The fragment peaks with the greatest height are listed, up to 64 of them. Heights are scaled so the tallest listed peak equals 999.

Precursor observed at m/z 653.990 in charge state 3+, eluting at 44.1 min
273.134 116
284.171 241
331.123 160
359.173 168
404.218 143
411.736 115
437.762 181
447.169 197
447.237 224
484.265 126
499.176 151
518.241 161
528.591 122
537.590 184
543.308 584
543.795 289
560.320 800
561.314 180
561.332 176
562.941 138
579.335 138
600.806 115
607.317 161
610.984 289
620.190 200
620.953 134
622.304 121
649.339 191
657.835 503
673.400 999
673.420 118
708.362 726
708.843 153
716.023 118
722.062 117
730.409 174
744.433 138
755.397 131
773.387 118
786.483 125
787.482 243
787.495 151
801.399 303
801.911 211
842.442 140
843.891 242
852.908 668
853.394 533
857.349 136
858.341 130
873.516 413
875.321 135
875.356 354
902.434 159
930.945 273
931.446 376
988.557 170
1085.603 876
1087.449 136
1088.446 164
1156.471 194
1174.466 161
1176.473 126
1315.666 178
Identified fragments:
284.171	y2
331.123	internal-TGGD
359.173	b4
447.237	y3
543.308	y9²⁺
560.320	y4
600.806	y10²⁺
657.835	y12²⁺
673.400	y5
708.362	y13²⁺
786.483	y6
801.399	y15²⁺
843.891	y16-H2O²⁺
852.908	y16²⁺
857.349	b10-H2O
873.516	y7
875.356	b10
902.434	y17²⁺
930.945	y18²⁺
931.446	y18²⁺ iso1
988.557	y8
1085.603	y9
1087.449	b12
1088.446	b12 iso1
1156.471	b13-H2O
1174.466	b13
Interpretation: VGVCGETGGDPDSILLYHK
Confidence in the match: 99%
Close rivals: n/a
Molecular formula: C85H134N22O29S; Bond coverage: 15 of 18; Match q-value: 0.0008; Precursor neutral mass: 1958.948 Da

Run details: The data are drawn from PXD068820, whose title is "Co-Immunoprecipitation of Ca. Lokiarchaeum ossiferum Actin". Derived from Candidatus Lokiarchaeum ossiferum. Sample conditions: material: formaldehyde-crosslinked cell lysate; treatment: anti-Lokiactin antibody pull-down; extract: immunoprecipitation, on-bead digest. Cleaved with trypsin. The experiment used timsTOF HT as its mass spectrometer.